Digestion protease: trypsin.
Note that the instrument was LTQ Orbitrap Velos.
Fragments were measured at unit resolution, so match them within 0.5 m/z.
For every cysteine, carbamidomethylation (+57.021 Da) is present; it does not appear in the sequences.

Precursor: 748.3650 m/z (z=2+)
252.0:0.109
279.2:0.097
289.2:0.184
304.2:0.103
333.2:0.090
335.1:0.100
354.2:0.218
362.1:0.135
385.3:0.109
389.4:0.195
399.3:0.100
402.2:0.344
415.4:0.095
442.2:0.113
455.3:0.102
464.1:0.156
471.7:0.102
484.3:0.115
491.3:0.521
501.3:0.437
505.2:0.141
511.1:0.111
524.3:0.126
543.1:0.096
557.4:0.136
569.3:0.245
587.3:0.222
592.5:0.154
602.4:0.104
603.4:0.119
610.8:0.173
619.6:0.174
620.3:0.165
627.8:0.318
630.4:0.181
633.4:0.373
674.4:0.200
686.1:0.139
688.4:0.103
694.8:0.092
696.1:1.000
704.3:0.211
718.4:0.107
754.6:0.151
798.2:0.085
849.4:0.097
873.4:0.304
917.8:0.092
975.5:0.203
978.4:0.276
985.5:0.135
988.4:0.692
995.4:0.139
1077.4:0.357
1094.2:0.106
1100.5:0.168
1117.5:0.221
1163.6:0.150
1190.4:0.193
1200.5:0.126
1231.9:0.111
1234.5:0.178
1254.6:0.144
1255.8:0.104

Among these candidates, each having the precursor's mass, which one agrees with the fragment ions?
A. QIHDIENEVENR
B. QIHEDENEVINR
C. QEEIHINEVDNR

QIHEDENEVINR, option B. Matching the b and y ions to the spectrum gives 5 for A, 11 for B and 2 for C.

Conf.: 99%
Marked peaks: {"y8": 988.4, "b4-17": 491.3, "y4": 501.3, "b9-17": 1077.4, "y3": 402.2, "y10^2+": 627.8, "y7": 873.4, "b8-17": 978.4, "y9": 1117.5, "y2": 289.2, "y5": 630.4, "y9-17": 1100.5, "y10": 1254.6, "b8": 995.4, "b3-17": 362.1, "y4-17": 484.3, "y3-17": 385.3, "y10 isotope": 1255.8}